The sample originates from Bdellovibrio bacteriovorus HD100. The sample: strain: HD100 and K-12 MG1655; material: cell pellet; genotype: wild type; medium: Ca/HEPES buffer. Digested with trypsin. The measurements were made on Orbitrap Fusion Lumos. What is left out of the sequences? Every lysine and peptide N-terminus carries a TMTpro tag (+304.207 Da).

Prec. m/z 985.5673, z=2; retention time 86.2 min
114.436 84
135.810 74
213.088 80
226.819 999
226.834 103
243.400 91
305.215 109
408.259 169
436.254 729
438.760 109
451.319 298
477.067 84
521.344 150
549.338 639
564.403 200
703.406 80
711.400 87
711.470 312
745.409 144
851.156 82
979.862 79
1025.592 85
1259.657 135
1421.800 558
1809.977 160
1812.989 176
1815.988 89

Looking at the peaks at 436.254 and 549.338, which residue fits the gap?
A gap of 113.084 fits leucine or isoleucine (L/I), residue mass 113.084.

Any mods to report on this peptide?
Nope.

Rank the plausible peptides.
MIPGLENAEFLK - high, 99%

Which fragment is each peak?
451.319 (y1 +K); 564.403 (y2 +L); 711.470 (y3 +F); 1025.592 (y6 +NAE); 1421.800 (y10); 711.400 (y10^2); 436.254 (b1 +M); 549.338 (b2 +I); 703.406 (b4 +PG); 1259.657 (b9); 408.259 (a1); 521.344 (a2); 305.215 (tag ion)